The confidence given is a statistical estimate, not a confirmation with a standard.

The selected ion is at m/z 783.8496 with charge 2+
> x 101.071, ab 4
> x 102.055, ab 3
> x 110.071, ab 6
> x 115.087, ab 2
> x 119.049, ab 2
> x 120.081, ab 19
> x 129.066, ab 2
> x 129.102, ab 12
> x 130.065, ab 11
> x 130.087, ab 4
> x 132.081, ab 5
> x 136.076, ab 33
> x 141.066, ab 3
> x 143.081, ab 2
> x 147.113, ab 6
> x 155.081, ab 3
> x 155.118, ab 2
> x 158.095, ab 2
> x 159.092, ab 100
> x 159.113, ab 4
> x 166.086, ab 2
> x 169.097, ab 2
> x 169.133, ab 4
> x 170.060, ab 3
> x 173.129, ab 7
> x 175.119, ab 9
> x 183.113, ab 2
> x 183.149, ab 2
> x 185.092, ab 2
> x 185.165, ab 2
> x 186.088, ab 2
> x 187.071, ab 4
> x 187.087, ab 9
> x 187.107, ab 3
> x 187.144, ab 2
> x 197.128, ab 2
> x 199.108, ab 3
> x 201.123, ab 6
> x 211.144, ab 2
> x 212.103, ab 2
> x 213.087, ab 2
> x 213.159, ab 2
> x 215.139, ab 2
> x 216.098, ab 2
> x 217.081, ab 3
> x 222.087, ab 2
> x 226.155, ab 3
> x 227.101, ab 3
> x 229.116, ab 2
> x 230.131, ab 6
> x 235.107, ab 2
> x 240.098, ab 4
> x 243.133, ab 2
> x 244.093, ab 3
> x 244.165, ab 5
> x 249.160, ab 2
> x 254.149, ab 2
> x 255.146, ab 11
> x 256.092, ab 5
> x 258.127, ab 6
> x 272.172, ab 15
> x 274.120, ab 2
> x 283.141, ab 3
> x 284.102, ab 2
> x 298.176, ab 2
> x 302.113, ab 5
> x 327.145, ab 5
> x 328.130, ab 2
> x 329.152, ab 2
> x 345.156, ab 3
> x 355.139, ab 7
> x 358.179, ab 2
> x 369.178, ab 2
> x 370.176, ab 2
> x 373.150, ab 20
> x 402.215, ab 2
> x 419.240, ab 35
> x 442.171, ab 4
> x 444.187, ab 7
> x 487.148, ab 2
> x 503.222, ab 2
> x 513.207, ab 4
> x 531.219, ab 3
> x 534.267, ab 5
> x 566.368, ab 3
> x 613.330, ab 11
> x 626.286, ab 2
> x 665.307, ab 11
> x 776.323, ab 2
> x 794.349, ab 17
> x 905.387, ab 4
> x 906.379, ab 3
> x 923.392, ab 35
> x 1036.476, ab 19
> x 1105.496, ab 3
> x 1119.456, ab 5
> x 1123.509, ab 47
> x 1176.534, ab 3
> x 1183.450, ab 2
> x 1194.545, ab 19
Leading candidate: ADWASIEEMDFPR (0.99)
Bonds covered: 11 of 12
Protein: Eukaryotic translation initiation factor 3 subunit D-1 (eIF3d1, Q9VCK0)
Organism: Drosophila melanogaster
Residues whose order the peaks leave open: A1-D2
Marked peaks: 102.055 immonium E, 120.081 immonium F, 159.092 immonium W, 173.129 int(SI-28), 175.119 y(1), 183.113 int(SI-18), 187.071 b(2), 201.123 int(SI), 215.139 int(IE-28), 243.133 int(IE), 255.146 y(2)-17, 272.172 y(2), 274.120 int(DW-28), 302.113 int(DW), 345.156 a(3), 355.139 b(3)-18, 373.150 b(3), 402.215 y(3)-17, 419.240 y(3), 444.187 b(4), 503.222 a(5), 513.207 b(5)-18, 531.219 b(5), 534.267 y(4), 626.286 b(6)-18, 665.307 y(5), 794.349 y(6), 905.387 y(7)-18, 923.392 y(7), 1036.476 y(8), 1105.496 y(9)-18, 1123.509 y(9), 1176.534 y(10)-18, 1194.545 y(10)

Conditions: The sample was taken from Drosophila melanogaster. Digestion was done with trypsin. MS2 spectra: HCD, acquired on Q Exactive.